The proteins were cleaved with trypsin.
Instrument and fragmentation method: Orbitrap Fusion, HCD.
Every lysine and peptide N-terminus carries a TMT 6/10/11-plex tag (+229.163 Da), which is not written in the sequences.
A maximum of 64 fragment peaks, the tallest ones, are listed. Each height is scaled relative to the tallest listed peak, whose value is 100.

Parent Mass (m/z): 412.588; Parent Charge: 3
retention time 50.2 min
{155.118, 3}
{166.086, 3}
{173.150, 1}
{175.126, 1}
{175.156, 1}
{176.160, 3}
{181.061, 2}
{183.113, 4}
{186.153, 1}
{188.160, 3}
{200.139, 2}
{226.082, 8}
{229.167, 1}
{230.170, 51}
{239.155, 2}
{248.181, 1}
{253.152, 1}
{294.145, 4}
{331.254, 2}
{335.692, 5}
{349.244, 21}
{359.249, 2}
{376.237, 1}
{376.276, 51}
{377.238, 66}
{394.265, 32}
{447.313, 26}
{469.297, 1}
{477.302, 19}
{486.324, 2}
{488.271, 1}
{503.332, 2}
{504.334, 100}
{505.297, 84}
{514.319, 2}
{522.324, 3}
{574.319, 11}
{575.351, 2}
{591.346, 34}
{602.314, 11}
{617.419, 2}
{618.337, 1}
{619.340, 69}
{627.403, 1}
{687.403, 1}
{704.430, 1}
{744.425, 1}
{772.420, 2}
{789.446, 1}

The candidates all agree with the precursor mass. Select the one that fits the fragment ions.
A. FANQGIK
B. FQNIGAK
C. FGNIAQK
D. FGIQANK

B
Matching the b and y ions to the spectrum gives 2 for A, 8 for B, 3 for C and 2 for D.

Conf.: very high
Labelled peaks: 376.276 [y1], 447.313 [y2], 504.334 [y3], 617.419 [y4], 377.238 [b1], 505.297 [b2], 619.340 [b3], 789.446 [b5], 359.249 [y1-NH3], 486.324 [y3-H2O], 488.271 [b2-NH3], 602.314 [b3-NH3], 772.420 [b5-NH3], 349.244 [a1], 477.302 [a2], 591.346 [a3], 230.170 [whole tag]